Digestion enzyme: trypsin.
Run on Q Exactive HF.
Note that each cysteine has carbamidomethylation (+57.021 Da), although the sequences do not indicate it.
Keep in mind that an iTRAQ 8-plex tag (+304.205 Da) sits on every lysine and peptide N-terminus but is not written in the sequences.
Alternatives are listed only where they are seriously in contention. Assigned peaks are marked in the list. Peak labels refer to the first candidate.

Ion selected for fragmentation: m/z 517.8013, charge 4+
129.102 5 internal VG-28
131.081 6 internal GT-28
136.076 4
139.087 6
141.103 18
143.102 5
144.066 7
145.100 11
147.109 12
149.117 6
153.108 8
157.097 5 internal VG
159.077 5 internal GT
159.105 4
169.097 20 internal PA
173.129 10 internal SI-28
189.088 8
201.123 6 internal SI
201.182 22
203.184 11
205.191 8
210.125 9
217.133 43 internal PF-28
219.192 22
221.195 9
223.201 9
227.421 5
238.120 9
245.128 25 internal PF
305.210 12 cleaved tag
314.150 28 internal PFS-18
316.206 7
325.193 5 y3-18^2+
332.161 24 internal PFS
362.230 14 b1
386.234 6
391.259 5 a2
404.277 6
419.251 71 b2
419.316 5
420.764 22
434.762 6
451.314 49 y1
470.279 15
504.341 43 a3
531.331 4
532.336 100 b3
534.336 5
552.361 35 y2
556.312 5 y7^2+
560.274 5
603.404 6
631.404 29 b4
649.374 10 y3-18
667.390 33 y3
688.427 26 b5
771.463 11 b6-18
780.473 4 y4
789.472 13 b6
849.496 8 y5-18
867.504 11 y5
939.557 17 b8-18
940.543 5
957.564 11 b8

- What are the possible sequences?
  GGLVGTPAPFSIDTK
Confidence in the match: secure, 99%

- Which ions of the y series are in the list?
  y1, y2, y3, y4, y5 and y7.

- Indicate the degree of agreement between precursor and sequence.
  We calculate m/z 517.8029, so the error is -3.1 ppm.

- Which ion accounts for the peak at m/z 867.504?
  Ion: y5. m/z: 867.504. Corresponds to the last 5 residues (SIDTK), charge 1+.